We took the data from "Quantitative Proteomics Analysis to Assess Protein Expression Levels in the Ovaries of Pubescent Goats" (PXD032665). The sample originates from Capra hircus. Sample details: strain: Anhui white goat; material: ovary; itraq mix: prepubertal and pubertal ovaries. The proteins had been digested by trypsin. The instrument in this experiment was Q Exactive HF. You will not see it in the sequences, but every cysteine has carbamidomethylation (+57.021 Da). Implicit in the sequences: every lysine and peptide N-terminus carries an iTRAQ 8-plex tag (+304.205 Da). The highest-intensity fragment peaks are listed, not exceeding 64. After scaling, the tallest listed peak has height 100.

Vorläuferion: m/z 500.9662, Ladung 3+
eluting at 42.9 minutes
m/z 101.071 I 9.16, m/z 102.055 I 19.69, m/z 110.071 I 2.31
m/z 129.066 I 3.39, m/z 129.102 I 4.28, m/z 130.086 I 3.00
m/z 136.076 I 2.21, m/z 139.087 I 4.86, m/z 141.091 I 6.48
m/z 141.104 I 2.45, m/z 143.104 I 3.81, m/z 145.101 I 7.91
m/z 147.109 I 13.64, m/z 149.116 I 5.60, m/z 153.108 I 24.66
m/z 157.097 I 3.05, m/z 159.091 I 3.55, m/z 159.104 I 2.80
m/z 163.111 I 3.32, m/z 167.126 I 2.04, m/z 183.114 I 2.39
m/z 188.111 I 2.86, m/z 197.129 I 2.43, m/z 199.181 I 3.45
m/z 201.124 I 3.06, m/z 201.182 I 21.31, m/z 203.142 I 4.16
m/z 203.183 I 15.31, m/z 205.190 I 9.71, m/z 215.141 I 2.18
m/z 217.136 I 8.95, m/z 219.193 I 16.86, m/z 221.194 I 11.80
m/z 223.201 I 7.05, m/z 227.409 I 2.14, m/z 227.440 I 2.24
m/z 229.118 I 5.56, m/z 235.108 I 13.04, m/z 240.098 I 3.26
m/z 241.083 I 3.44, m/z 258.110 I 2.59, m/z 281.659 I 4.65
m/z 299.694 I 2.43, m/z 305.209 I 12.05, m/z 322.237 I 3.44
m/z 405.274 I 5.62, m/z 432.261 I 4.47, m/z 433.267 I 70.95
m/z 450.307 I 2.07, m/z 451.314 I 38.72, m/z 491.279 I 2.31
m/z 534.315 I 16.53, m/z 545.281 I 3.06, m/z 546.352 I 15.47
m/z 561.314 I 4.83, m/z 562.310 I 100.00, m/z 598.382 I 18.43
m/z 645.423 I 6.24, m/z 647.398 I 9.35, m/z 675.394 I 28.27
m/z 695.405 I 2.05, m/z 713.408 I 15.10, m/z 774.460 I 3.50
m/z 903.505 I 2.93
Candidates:
  QELIDFK (50%)
  QELLDFK (50%)
Mass alone cannot separate the I and L versions.
Observed mass: 1499.877 Da
Fragment ions, assuming the first:
* 101.071 = imm Q
* 102.055 = imm E
* 201.124 = internal-ID-CO
* 229.118 = internal-ID
* 299.694 = y(2)(2+)
* 305.209 = cleaved tag
* 405.274 = a(1)
* 433.267 = b(1)
* 451.314 = y(1)
* 534.315 = a(2)
* 545.281 = b(2)-NH3
* 562.310 = b(2)
* 598.382 = y(2)
* 647.398 = a(3)
* 675.394 = b(3)
* 695.405 = y(3)-H2O
* 713.408 = y(3)
* 903.505 = b(5)